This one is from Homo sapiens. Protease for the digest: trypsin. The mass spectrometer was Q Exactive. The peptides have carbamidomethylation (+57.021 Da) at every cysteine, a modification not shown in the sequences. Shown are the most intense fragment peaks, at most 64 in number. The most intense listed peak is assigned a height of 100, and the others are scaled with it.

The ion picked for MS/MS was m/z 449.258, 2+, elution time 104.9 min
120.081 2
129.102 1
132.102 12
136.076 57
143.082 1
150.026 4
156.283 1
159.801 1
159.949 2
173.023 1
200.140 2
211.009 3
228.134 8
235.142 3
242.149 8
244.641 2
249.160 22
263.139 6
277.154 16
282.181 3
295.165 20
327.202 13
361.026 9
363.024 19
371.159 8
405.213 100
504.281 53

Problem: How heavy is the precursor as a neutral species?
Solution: Evaluating 2 × (m/z − 1.00728) gives 896.501 Da.

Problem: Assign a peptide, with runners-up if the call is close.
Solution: YIQVVYL
ID confidence: strong, 95%
Lower-ranked matches: -

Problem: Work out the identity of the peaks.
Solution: 132.102 = y1, 295.165 = y2, 277.154 = b2, 405.213 = b3, 504.281 = b4, 249.160 = a2, 200.140 = int(QV-CO), 228.134 = int(QV), 235.142 = int(VY-CO), 242.149 = int(IQ), 263.139 = int(VY), 327.202 = int(QVV), 136.076 = immonium Y

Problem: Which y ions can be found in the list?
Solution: y1 and y2.

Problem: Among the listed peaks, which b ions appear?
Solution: b2, b3 and b4.

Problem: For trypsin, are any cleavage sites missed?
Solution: Zero missed sites.